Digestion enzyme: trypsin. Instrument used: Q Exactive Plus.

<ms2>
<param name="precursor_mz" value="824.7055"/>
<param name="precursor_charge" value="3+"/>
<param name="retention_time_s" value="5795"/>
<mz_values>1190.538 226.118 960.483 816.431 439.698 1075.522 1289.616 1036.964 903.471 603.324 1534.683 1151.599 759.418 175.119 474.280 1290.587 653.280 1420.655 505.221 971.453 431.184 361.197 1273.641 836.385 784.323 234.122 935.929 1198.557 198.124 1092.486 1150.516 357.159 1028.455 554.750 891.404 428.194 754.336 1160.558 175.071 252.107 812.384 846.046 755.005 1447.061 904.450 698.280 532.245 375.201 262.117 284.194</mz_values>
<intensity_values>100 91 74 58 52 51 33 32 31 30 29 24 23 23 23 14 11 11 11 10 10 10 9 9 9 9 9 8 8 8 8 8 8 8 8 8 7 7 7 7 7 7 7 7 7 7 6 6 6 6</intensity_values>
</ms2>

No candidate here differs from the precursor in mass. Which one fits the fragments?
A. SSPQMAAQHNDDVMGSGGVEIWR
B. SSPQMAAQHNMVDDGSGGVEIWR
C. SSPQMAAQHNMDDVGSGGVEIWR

B
Match counts for b and y ions: 15 for A, 18 for B and 16 for C.

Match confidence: 99%
Assigned peaks:
mz,ion
175.119,y1
361.197,y2
474.280,y3
603.324,y4
759.418,y6
816.431,y7
903.471,y8
960.483,y9
1075.522,y10
1190.538,y11
1289.616,y12
1420.655,y13
1534.683,y14
836.385,y15++
935.929,y17++
971.453,y18++
1036.964,y19++
175.071,b2
891.404,y16-H2O++
1028.455,y19-NH3++
1092.486,y20-NH3++
784.323,b8-NH3
198.124,PQ-CO internal
226.118,PQ internal
252.107,HN internal
357.159,PQM internal
428.194,PQMA internal